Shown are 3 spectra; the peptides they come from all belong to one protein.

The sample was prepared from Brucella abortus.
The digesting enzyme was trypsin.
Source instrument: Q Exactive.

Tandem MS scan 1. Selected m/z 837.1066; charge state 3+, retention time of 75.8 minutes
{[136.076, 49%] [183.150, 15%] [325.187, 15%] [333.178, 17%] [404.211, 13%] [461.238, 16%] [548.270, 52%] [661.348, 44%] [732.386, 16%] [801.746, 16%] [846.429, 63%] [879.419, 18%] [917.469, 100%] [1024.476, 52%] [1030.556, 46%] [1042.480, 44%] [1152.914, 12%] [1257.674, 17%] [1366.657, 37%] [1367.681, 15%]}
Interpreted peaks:
333.178  y3 +GEK
404.211  y4 +A
461.238  y5 +G
548.270  y6 +S
661.348  y7 +I
732.386  y8 +A
846.429  y9 +N
917.469  y10 +A
1030.556  y11 +I
1257.674  y14 +GGL
879.419  b10
1042.480  b11 +Y
1366.657  b15
1024.476  b11-H2O
325.187  PIGG internal
136.076  Y immonium
ID: IGTGGTAGTYYPIGGLIANAISGAGEK
Reliability: very high, 99%

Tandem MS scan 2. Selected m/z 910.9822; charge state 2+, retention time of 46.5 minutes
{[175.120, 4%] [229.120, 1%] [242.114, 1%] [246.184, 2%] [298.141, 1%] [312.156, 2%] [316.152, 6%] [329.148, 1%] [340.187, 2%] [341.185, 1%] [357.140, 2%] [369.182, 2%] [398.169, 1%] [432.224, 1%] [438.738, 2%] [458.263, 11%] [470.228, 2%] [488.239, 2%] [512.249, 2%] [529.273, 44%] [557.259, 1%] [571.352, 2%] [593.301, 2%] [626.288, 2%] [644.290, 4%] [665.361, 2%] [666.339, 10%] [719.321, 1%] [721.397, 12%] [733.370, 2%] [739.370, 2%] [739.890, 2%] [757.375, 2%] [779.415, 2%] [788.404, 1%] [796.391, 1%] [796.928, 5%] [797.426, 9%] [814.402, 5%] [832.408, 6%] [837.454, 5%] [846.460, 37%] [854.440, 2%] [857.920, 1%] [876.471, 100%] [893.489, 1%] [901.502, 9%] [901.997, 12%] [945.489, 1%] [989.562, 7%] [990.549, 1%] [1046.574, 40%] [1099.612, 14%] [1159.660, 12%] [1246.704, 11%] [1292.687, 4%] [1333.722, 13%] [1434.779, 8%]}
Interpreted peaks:
175.120  y1 +R
432.224  y4 +GAE
529.273  y5 +P
666.339  y6 +H
779.415  y7 +L
876.471  y8 +P
989.562  y9 +I
1046.574  y10 +G
1159.660  y11 +L
1246.704  y12 +S
1333.722  y13 +S
1434.779  y14 +T
796.928  y16++ +SA
854.440  y17++ +D
229.120  b2 +LD
316.152  b3 +S
488.239  b5 +AT
832.408  b9
945.489  b10 +I
1292.687  b13 +PLH
512.249  y5-NH3
788.404  y16-NH3++
298.141  b3-H2O
369.182  b4-H2O
470.228  b5-H2O
557.259  b6-H2O
644.290  b7-H2O
757.375  b8-H2O
814.402  b9-H2O
797.426  y16++ iso1
ID: LDSATSSLGIPLHPGAER
Reliability: very high, 99%

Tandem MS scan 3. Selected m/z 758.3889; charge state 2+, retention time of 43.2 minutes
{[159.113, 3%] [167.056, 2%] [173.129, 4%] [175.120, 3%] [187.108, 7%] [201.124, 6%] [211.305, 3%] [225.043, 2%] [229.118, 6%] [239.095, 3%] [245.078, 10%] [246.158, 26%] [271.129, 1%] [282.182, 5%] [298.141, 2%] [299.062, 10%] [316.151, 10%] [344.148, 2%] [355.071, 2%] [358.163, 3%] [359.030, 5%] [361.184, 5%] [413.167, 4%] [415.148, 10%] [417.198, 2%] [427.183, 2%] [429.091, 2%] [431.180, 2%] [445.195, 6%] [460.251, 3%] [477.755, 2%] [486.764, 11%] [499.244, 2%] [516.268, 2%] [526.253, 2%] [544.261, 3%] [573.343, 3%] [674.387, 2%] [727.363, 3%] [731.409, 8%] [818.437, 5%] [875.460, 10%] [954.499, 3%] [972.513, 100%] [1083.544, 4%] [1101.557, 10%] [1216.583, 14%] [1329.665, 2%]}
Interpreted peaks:
175.120  y1 +R
246.158  y2 +A
361.184  y3 +D
460.251  y4 +V
573.343  y5 +I
674.387  y6 +T
731.409  y7 +G
818.437  y8 +S
875.460  y9 +G
972.513  y10 +P
486.764  y10++
1101.557  y11 +E
1216.583  y12 +D
1329.665  y13 +L
187.108  b2 +VS
544.261  b5 +LDE
954.499  y10-H2O
477.755  y10-H2O++
1083.544  y11-H2O
282.182  b3-H2O
526.253  b5-H2O
159.113  a2
516.268  a5
173.129  SL-CO internal
201.124  SL internal
229.118  LD internal
245.078  DE internal
298.141  SLD-H2O internal
316.151  SLD internal
358.163  LDE internal
445.195  SLDE internal
ID: VSLDEPGSGTIVDAR
Reliability: very high, 99%

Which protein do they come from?
31 kDa immunogenic protein (bcsP31, P0A3T3).

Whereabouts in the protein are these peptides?
IGTGGTAGTYYPIGGLIANAISGAGEK (36-62), VSLDEPGSGTIVDAR (150-164), LDSATSSLGIPLHPGAER (303-320).

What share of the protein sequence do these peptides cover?
60 of 329 residues, which is 18%.